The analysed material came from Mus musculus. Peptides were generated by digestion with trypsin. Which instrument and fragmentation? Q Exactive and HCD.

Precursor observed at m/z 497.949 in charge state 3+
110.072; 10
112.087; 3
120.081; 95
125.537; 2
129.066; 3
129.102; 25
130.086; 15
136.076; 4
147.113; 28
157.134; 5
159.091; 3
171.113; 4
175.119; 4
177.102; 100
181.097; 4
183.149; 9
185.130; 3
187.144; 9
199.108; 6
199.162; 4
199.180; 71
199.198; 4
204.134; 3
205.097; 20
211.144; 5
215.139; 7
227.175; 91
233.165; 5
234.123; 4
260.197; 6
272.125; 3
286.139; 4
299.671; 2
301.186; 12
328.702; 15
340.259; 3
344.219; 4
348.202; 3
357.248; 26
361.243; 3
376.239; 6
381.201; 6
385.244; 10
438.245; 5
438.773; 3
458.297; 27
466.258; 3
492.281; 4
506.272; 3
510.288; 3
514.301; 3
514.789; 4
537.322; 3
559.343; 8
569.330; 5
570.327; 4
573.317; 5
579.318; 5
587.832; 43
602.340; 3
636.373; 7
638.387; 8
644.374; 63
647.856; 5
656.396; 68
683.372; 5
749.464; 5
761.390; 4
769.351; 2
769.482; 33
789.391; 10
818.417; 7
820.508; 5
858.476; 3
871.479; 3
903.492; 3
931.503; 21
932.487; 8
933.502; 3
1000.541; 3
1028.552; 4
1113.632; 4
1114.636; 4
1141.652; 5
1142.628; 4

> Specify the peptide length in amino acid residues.
Number of residues: 13.

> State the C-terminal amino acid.
Lysine, K.

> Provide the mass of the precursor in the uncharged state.
Computed: 1490.825 Da. Method: (m/z − 1.00728) × 3.

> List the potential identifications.
1) GFLFRGQISEPLK (99%)

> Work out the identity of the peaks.
112.087 → imm R-NH3
120.081 → imm F
129.102 → y1-H2O
130.086 → y1-NH3
147.113 → y1
177.102 → a2
205.097 → b2
260.197 → y2
357.248 → y3
514.301 → y9++
573.317 → y5
579.318 → y10-NH3++
587.832 → y10++
644.374 → y11++
871.479 → y8

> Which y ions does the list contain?
y1, y2, y3, y5, y8, y9, y10 and y11.

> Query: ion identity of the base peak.
The annotation at m/z 177.102 is a2, which stands for the first 2 residues (GF), charge 1+, minus CO.

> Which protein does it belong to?
Hexokinase-1 (Hk1, P17710), residues 821 to 833.

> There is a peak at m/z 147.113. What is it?
You are looking at y1 at m/z 147.113, which corresponds to the last residue (K), charge 1+.